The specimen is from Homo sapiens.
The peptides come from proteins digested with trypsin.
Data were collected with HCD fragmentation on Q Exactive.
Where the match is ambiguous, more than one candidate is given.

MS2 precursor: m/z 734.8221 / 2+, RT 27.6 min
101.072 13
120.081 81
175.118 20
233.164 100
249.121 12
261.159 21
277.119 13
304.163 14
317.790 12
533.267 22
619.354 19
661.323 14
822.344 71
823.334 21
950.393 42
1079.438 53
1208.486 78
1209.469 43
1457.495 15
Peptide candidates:
* IFEEQC[+57.0215]Q[+0.9840]TQER - 80%
* IFEEQ[+0.9840]C[+57.0215]QTQER - 15%
Protein's organism: Homo sapiens
Measured neutral mass: 1467.630 Da
Ions assigned, assuming the first:
- 101.072: imm(Q)
- 120.081: imm(F)
- 175.118: y1
- 233.164: a2
- 261.159: b2
- 277.119: FE internal
- 304.163: y2
- 533.267: y4
- 822.344: y6
- 950.393: y7
- 1079.438: y8
- 1208.486: y9